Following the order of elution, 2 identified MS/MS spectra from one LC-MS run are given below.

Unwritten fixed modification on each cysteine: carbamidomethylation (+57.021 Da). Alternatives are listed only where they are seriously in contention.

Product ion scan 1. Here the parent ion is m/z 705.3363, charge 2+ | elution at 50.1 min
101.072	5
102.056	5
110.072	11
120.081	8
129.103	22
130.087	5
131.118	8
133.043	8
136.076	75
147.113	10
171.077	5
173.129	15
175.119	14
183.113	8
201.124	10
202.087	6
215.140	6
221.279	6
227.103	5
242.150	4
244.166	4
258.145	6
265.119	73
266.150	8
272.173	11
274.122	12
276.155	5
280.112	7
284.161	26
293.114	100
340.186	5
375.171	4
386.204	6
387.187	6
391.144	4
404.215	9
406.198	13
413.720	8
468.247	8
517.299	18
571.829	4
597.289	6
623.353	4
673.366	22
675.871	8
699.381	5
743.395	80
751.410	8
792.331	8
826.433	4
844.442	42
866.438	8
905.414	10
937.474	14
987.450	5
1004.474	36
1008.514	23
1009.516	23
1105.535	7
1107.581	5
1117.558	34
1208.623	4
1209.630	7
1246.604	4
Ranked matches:
#1 YELCTPELQEK [99%]
Monoisotopic mass: 1408.6544 Da; Matched intensity: 66%
Ion assignments:
  101.072 Q immonium
  102.056 E immonium
  129.103 y1-H2O
  130.087 y1-NH3
  133.043 C(cam) immonium
  136.076 Y immonium
  147.113 y1
  227.103 internal PE
  242.150 internal LQ
  258.145 y2-H2O
  265.119 a2
  274.122 internal LC
  276.155 y2
  293.114 b2
  340.186 internal PEL
  375.171 internal LCT
  386.204 y3-H2O
  387.187 y3-NH3
  404.215 y3
  406.198 b3
  413.720 y7-H2O^2
  468.247 internal PELQ
  517.299 y4
  597.289 internal PELQE
  743.395 y6
  826.433 y7-H2O
  844.442 y7
  987.450 y8-NH3
  1004.474 y8
  1117.558 y9
  1246.604 y10
Likely interfering peptide: VTTVAADQSFTIR (2+, m/z 704.88): y1 175.119, b2 201.124, y5 623.353, y6 751.410, y7 866.438, y8 937.474, y9 1008.514, y10 1107.581, y11 1208.623

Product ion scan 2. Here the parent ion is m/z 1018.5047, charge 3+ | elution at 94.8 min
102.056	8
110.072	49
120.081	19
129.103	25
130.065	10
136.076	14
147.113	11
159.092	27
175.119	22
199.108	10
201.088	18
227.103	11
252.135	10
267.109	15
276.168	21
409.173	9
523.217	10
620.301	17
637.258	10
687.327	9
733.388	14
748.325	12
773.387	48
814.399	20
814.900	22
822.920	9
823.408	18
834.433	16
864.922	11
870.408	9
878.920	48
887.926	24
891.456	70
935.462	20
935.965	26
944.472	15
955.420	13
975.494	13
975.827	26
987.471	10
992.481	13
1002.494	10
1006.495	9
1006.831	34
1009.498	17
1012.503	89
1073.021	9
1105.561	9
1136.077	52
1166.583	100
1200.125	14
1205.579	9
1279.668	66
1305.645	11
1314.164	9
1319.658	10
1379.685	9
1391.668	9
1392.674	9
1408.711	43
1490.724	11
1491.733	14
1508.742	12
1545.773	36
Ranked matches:
#1 EPAENNKPELTWVHEIFQGTLTNETR [99%]
Monoisotopic mass: 3052.4890 Da; Matched intensity: 84%
Ion assignments:
  102.056 a1
  110.072 H immonium
  120.081 F immonium
  159.092 W immonium
  175.119 y1
  199.108 a2
  201.088 internal AE
  227.103 b2
  267.109 internal HE
  276.168 y2
  409.173 b4-H2O
  523.217 b5-H2O
  620.301 y5
  637.258 b6-H2O
  733.388 y6
  773.387 y13^2
  814.399 b14-H2O^2
  814.900 b14-H2O^2 iso1
  822.920 y14^2
  823.408 b14^2
  834.433 y7
  878.920 b15-H2O^2
  887.926 b15^2
  891.456 y8
  935.462 b16-H2O^2
  935.965 b16-H2O^2 iso1
  944.472 b16^2
  975.494 y25^3
  975.827 y25^3 iso1
  1002.494 y9-NH3
  1009.498 b17-NH3^2
  1012.503 p-H2O^3
  1073.021 b18-H2O^2
  1136.077 y19^2
  1166.583 y10
  1200.125 y20^2
  1205.579 b11-H2O
  1279.668 y11
  1305.645 y22-NH3^2
  1314.164 y22^2
  1391.668 b12-H2O
  1392.674 b12-H2O iso1
  1408.711 y12
  1490.724 b13-H2O
  1491.733 b13-H2O iso1
  1508.742 b13
  1545.773 y13

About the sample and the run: The sample is from Homo sapiens. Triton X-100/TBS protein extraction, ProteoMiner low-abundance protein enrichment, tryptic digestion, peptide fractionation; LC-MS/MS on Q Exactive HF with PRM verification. Sample conditions: material: bladder tissue; method: LC-MS/MS, Q Exactive HF. The technique used to fragment the peptides was HCD.